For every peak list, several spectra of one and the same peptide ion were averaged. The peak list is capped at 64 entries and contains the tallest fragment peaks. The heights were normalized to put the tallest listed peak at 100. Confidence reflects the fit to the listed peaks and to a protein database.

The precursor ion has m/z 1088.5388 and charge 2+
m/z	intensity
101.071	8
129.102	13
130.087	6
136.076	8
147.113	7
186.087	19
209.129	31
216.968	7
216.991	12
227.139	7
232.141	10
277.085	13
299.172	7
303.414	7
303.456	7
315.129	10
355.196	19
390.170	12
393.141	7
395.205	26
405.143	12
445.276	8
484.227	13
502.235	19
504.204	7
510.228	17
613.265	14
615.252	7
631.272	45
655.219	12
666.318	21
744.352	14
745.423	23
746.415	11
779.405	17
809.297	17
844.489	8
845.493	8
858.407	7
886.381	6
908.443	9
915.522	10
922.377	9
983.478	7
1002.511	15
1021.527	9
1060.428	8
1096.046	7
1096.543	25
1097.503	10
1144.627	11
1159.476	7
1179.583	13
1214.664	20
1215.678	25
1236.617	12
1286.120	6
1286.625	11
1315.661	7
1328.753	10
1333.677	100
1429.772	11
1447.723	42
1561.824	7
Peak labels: 101.071 [immonium Q]; 136.076 [immonium Y]; 232.141 [y2]; 395.205 [y3]; 510.228 [y4]; 666.318 [y6]; 779.405 [y7]; 908.443 [y8]; 1021.527 [y9]; 1179.583 [y11]; 1236.617 [y12]; 1315.661 [y13-H2O]; 1333.677 [y13]; 1447.723 [y14]
Leading candidate: LAQM[Carbamyl]EINPGGTLELGVDYGR, secure, 99%
Modified residues: carbamylation on M4
Calculated monoisotopic mass: 2175.0630 Da
Explained intensity: 33%
Species: Escherichia coli
Residues whose order the peaks leave open: L1-I6, G10-T11, G15-V16, G19-R20

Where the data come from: The sample comes from Escherichia coli. Fragmented using HCD.